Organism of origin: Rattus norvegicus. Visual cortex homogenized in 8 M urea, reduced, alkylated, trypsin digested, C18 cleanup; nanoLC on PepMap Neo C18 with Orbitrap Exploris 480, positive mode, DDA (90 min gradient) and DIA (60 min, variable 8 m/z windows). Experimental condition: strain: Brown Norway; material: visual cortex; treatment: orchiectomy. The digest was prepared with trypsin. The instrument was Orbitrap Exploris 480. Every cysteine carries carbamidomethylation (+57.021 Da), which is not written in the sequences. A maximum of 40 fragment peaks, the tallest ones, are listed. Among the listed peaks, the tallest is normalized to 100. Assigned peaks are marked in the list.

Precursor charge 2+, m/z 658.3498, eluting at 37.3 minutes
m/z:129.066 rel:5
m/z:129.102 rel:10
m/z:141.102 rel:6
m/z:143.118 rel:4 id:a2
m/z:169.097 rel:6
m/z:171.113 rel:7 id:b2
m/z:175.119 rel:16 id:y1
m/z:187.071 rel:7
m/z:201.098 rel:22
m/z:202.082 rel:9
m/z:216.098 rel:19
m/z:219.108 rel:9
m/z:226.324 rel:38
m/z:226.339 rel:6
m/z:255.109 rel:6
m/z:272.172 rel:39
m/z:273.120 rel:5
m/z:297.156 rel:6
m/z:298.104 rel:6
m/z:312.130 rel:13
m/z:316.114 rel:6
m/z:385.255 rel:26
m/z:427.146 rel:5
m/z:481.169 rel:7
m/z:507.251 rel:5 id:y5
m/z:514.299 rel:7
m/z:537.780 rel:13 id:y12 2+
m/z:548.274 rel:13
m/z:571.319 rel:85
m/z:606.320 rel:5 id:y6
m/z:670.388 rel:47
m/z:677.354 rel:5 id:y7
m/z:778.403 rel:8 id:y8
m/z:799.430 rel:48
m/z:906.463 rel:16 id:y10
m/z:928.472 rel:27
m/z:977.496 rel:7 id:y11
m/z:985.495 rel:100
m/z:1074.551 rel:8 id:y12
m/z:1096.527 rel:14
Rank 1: GLAPAGATAVSTGSR
Est. probability: 90%
Elemental formula: C54H94N18O20 | Monoisotopic mass: 1314.6892 Da | Matched intensity: 14% | Backbone bonds with an ion: 9 of 14 | Precursor neutral mass: 1314.685 Da
Apparently also in the isolation window: GGSQGEEVGELPR, 2+, precursor 657.82. Ions: 202.082 -> b3, 272.172 -> y2, 385.255 -> y3, 514.299 -> y4, 571.319 -> y5, 670.388 -> y6, 799.430 -> y7, 928.472 -> y8, 985.495 -> y9